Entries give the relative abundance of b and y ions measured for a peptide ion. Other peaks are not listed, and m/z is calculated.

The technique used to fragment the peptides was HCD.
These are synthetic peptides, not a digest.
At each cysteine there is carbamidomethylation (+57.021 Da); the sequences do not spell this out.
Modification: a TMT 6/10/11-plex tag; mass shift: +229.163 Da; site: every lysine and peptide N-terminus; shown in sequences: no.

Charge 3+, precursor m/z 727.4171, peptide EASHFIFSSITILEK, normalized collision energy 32
mz:327.674 int:50 [b4++]
mz:376.276 int:49 [y1]
mz:401.208 int:100 [b5++]
mz:457.750 int:74 [b6++]
mz:505.318 int:55 [y2]
mz:517.282 int:16 [b3]
mz:531.284 int:45 [b7++]
mz:574.801 int:24 [b8++]
mz:618.317 int:8 [b9++]
mz:618.402 int:73 [y3]
mz:654.341 int:27 [b4]
mz:725.382 int:15 [b11++]
mz:731.486 int:34 [y4]
mz:781.924 int:2 [b12++]
mz:801.409 int:16 [b5]
mz:832.534 int:72 [y5]
mz:838.466 int:2 [b13++]
mz:914.493 int:14 [b6]
mz:945.618 int:13 [y6]
mz:1032.650 int:11 [y7]
mz:1061.562 int:5 [b7]
mz:1119.682 int:15 [y8]
mz:1148.594 int:3 [b8]
mz:1266.751 int:15 [y9]
mz:1379.835 int:3 [y10]

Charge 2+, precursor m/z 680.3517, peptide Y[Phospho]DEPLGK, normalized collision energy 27
mz:376.276 int:25 [y1]
mz:433.297 int:38 [y2]
mz:473.200 int:10 [b1]
mz:588.227 int:100 [b2]
mz:643.434 int:73 [y4]
mz:717.269 int:68 [b3]
mz:772.477 int:64 [y5]
mz:887.504 int:9 [y6]
mz:927.406 int:16 [b5]
mz:984.428 int:8 [b6]

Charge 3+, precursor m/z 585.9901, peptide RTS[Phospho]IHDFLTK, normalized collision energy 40
mz:244.163 int:2 [b2++]
mz:327.662 int:4 [b3++]
mz:369.242 int:3 [y4++]
mz:376.276 int:100 [y1]
mz:386.271 int:6 [b1]
mz:477.323 int:73 [y2]
mz:487.319 int:19 [b2]
mz:495.285 int:6 [y6++]
mz:510.247 int:17 [b6++]
mz:590.407 int:29 [y3]
mz:737.476 int:33 [y4]
mz:852.503 int:21 [y5]
mz:989.562 int:2 [y6]